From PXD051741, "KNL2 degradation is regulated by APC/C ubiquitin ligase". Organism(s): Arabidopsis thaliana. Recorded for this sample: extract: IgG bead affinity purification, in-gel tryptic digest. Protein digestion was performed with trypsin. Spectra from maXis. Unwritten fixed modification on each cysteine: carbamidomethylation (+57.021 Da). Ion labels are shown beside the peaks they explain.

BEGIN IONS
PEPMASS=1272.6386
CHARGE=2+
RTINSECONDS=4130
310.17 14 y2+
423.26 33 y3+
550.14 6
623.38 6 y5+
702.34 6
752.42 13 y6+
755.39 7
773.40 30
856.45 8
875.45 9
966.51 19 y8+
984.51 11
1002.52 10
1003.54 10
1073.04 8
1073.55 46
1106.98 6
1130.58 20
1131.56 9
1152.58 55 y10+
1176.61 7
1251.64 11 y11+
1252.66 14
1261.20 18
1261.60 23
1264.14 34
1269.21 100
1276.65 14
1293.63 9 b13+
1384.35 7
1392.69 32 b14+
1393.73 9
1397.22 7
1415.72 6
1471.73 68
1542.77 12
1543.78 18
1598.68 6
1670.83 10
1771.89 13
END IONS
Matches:
- AIADATSLTQASYVGEDVESILYK (prob. 0.90)
PTMs: none; Molecular formula: C112H178N26O41; Calculated mass: 2543.2643 Da; Explained intensity: 26%; Observed mass: 2543.263 Da